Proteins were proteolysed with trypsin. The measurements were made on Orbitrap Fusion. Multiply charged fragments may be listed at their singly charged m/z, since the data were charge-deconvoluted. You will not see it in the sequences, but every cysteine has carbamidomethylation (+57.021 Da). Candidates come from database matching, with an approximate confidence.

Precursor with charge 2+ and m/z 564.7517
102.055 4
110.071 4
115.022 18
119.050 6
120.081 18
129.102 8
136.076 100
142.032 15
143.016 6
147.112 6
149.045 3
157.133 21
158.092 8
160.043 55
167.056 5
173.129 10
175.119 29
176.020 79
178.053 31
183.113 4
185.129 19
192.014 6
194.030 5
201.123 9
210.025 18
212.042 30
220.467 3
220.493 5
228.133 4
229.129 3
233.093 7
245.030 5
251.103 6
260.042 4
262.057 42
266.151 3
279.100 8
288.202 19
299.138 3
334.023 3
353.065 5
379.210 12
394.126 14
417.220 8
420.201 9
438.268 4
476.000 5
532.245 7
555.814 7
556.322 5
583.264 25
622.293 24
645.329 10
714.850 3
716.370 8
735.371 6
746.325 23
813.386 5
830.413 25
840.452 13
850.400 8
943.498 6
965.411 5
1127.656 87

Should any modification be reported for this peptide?
No, none to report.

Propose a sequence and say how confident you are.
  YDDIGADFGR [confident, 99%]

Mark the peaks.
imm(F) at 120.081, imm(Y) at 136.076, y1-NH3 at 158.092, y1 at 175.119, a2 at 251.103, b2 at 279.100, y3 at 379.210, b3 at 394.126, y6 at 622.293, y7 at 735.371, y8 at 850.400

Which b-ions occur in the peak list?
b2 and b3.

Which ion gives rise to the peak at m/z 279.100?
It is b2 at m/z 279.100: the first 2 residues (YD), charge 1+.